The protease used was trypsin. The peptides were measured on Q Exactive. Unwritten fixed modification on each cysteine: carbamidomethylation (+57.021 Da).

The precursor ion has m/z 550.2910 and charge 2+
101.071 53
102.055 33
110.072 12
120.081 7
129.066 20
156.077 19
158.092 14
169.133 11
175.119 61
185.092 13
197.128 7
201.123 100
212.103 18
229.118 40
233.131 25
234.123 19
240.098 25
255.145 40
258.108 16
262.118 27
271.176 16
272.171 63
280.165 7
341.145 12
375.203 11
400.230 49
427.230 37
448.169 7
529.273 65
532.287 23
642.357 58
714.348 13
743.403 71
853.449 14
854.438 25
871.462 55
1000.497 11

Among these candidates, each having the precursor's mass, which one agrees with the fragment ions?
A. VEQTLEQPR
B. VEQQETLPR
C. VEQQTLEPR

A
b and y ions with a match: 9 for A, 6 for B and 6 for C.

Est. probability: 0.99
Explained peaks: {"101.071": "Q immonium", "102.055": "E immonium", "158.092": "y1-NH3", "175.119": "y1", "201.123": "a2", "229.118": "b2", "240.098": "EQ-H2O internal", "255.145": "y2-NH3", "258.108": "EQ internal", "272.171": "y2", "400.230": "y3", "427.230": "y7-H2O^2", "529.273": "y4", "642.357": "y5", "743.403": "y6", "853.449": "y7-H2O", "854.438": "y7-NH3", "871.462": "y7", "1000.497": "y8"}